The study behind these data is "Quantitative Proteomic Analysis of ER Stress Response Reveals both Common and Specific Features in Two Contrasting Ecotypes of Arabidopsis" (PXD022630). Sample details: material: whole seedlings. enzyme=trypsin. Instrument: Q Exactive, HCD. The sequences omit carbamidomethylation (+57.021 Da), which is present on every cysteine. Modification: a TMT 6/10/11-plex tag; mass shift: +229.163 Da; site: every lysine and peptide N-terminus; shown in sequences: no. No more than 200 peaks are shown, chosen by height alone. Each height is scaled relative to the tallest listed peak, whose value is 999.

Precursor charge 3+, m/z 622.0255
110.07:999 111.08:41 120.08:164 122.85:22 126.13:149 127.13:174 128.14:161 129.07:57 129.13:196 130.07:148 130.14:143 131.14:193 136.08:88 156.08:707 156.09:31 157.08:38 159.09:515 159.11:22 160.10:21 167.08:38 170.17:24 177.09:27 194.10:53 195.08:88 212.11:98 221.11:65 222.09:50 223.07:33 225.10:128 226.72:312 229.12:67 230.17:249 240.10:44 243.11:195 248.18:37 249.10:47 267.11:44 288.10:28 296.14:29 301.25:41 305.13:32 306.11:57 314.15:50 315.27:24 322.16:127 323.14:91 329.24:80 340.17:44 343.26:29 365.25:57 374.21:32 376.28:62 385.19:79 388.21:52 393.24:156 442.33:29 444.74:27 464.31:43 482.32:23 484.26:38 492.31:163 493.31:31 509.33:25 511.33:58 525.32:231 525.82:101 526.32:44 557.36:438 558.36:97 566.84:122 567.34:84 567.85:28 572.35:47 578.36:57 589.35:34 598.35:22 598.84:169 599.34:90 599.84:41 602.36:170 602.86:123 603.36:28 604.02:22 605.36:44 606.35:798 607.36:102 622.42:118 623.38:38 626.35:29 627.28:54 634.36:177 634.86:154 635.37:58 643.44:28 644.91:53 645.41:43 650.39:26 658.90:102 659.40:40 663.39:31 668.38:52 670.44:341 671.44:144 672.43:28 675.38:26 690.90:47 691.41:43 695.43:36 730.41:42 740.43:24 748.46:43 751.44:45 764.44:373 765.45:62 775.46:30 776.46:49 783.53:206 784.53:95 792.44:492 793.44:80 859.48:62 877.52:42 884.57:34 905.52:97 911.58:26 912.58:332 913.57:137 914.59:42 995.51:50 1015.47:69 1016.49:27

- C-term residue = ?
  H, that is, histidine.

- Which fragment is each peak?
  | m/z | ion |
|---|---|
| 110.07 | immonium H |
| 156.08 | y1 |
| 557.36 | b3 |
| 670.44 | b4 |
| 912.58 | b6 |
| 230.17 | intact tag |
| 525.32 | b7^2+ |
| 783.53 | b5 |
| 129.13 | reporter |
| 243.11 | y2 |
| 131.14 | reporter |
| 634.36 | b9^2+ |
| 127.13 | reporter |
| 598.84 | b8^2+ |
| 128.14 | reporter |
| 634.86 | b9^2+ M+1 |
| 126.13 | reporter |
| 671.44 | b4 M+1 |
| 130.14 | reporter |
| 913.57 | b6 M+1 |
| 225.10 | y2-H2O |
| 525.82 | b7^2+ M+1 |
| 558.36 | b3 M+1 |
| 784.53 | b5 M+1 |
| 599.34 | b8^2+ M+1 |
| 329.24 | b1 |
| 385.19 | y4 |
| 229.12 | int. LD |
| 635.37 | b9^2+ M+2 |
| 668.38 | y7 |
| 314.15 | y3 |
| 249.10 | int. EH-H2O |
| 690.90 | b10^2+ |
| 267.11 | int. EH |
| 526.32 | b7^2+ M+2 |
| 691.41 | b10^2+ M+1 |
| 914.59 | b6 M+2 |
| 301.25 | a1 |
| 599.84 | b8^2+ M+2 |
| 111.08 | immonium H M+1 |
| 484.26 | y5 |
| 157.08 | y1 M+1 |
| 442.33 | b2 |
| 296.14 | y3-H2O |

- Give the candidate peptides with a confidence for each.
  VLDLIEHM(ox)ALVAASH
Conf.: confident
Alternatives: none

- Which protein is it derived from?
  Glyceraldehyde-3-phosphate dehydrogenase GAPCP1, chloroplastic (GAPCP1, Q9SAJ6), residues 408 to 422; the same sequence is also encoded elsewhere (other genes: 2).

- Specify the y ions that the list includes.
  y1, y2, y3, y4, y5 and y7.

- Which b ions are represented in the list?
  b1, b2, b3, b4, b5, b6, b7, b8, b9 and b10.

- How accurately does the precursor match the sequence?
  Referenced to the computed m/z of 622.0115, the error is +22.5 ppm.